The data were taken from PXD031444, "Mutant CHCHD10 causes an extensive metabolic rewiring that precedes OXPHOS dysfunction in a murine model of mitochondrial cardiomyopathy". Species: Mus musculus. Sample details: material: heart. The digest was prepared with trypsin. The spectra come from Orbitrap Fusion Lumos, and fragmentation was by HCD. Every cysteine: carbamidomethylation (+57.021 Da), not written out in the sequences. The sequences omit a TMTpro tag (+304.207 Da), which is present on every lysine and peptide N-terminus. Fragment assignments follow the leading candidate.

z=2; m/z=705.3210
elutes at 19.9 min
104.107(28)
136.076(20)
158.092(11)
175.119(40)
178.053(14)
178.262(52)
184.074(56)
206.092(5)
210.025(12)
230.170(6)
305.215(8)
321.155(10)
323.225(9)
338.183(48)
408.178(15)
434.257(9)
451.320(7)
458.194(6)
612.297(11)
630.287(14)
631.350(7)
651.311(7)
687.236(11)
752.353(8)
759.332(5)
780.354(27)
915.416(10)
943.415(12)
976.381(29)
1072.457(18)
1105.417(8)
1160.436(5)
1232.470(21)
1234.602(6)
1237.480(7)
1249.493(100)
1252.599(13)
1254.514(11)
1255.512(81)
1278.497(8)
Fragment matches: y1+ (175.119), y2+ (338.183), y4+ (630.287), y5+ (759.332), y7+ (976.381), b1+ (434.257), b3+ (651.311), b4+ (780.354), b5+ (943.415), b6+ (1072.457), y1-NH3+ (158.092), y2-NH3+ (321.155), a4+ (752.353), a5+ (915.416), immonium Y (136.076), intact tag (305.215)
Peptide matches: {"EGCEYEYR": "99%"}
PTMs: only the fixed ones
Elemental formula: C54[13C]7H89N13[15N]2O21S
Theoretical neutral mass: 1408.6254 Da
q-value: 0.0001
Organism: Mus musculus
Observed mass: 1408.627 Da